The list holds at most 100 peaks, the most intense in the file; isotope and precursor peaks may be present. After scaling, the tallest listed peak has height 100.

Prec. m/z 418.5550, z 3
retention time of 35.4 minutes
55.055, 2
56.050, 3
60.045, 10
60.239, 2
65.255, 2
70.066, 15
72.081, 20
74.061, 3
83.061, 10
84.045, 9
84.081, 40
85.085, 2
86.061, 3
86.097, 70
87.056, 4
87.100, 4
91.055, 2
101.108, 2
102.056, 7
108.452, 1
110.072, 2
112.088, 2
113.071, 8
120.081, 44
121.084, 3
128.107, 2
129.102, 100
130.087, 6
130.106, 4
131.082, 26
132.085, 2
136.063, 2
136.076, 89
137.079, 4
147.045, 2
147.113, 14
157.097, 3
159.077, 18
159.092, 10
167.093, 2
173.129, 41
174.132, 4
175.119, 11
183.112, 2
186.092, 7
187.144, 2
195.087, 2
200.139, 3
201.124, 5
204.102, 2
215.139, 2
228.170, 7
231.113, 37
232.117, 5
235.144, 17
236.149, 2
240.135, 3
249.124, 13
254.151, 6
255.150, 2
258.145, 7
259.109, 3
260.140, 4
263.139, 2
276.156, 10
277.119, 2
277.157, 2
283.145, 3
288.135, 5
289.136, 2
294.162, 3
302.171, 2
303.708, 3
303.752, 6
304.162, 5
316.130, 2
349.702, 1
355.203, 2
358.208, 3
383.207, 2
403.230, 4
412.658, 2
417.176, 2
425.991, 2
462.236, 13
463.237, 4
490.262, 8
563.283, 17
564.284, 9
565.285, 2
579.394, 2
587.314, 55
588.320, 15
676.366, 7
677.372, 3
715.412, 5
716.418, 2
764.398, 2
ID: EFYVKPSVER
ID confidence: 99%
Alternatives: none
Precursor mass error: -1.6 ppm
Intensity explained: 40%
Cleavages seen: 7 of 9
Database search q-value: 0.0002
Protein's organism: Fructobacillus tropaeoli
Neutral mass: 1252.643 Da
Annotated peaks: y_1 175.119, y_2 304.162, y_3 403.230, y_4 490.262, y_5 587.314, y_5^2+ 294.162, y_6 715.412, y_6^2+ 358.208, b_2 277.119, b_6 764.398, b_2-H2O 259.109, a_1 102.056, a_2 249.124, imm S 60.045, imm P 70.066, imm V 72.081, imm E-H2O 84.045, imm K-NH3 84.081, imm K 101.108, imm R-NH3 112.088, imm F 120.081, imm Y 136.076, imm K-NH3 isotope 85.085, imm F isotope 121.084, imm Y isotope 137.079, y_5 isotope 588.320, y_6 isotope 716.418

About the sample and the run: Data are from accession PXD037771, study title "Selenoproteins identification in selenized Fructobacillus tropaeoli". The sample comes from Fructobacillus tropaeoli. Sample conditions: strain: CRL 2034; material: cell-free extract; medium: MRSf; time: 24 h growth; extract: size-exclusion chromatography selenium peak fraction, trypsin digest. Cleaved with trypsin. The instrument in this experiment was Q Exactive HF; ions were fragmented by HCD.